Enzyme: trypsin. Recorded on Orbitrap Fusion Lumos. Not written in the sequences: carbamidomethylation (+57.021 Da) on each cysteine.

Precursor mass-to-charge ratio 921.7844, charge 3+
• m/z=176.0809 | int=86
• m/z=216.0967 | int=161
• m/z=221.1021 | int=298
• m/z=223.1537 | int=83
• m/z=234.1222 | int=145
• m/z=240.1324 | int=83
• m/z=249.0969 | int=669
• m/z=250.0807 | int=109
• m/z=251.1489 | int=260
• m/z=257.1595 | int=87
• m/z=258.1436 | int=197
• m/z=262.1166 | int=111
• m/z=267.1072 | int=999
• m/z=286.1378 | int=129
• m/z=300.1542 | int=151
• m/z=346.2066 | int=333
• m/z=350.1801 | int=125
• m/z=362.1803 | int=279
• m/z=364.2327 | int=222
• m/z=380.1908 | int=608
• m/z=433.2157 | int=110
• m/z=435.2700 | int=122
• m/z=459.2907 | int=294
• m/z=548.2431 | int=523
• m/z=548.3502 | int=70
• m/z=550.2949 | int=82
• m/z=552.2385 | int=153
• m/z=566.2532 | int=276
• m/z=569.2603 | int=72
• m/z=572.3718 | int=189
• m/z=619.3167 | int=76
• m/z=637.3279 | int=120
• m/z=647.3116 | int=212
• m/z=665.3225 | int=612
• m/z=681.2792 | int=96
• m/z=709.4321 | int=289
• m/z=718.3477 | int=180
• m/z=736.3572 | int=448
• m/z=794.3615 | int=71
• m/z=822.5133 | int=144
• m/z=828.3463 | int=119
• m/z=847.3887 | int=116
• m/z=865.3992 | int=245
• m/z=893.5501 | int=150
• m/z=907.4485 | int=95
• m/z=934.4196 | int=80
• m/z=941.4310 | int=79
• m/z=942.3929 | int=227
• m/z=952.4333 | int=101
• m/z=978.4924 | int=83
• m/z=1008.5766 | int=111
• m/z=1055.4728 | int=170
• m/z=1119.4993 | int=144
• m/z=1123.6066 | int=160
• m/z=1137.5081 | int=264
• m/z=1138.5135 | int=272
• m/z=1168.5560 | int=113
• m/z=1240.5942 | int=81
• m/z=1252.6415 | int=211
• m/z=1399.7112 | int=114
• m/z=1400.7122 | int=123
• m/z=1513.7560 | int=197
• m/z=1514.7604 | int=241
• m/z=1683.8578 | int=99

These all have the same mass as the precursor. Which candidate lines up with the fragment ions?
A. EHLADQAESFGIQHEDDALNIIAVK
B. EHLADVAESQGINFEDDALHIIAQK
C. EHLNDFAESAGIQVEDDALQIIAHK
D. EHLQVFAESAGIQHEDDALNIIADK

(B)

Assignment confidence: 99%
What each peak is: 216.0967 [internal-SQ]; 223.1537 [internal-HL-28]; 234.1222 [internal-NF-28]; 249.0969 [b2-18]; 251.1489 [internal-HL]; 257.1595 [y2-18]; 258.1436 [y2-17]; 262.1166 [internal-NF]; 267.1072 [b2]; 286.1378 [internal-ADV]; 300.1542 [internal-LAD]; 346.2066 [y3]; 362.1803 [b3-18]; 364.2327 [internal-LHI]; 380.1908 [b3]; 433.2157 [b4-18]; 435.2700 [internal-ALHI]; 459.2907 [y4]; 548.2431 [b5-18]; 566.2532 [b5]; 569.2603 [b11^2]; 572.3718 [y5]; 637.3279 [a6]; 647.3116 [b6-18]; 665.3225 [b6]; 709.4321 [y6]; 718.3477 [b7-18]; 736.3572 [b7]; 822.5133 [y7]; 847.3887 [b8-18]; 865.3992 [b8]; 893.5501 [y8]; 934.4196 [b9-18]; 952.4333 [b9]; 1008.5766 [y9]; 1119.4993 [b11-18]; 1123.6066 [y10]; 1137.5081 [b11]; 1138.5135 [b11+i]; 1252.6415 [y11]; 1399.7112 [y12]; 1400.7122 [y12+i]; 1513.7560 [y13]; 1514.7604 [y13+i]; 1683.8578 [y15]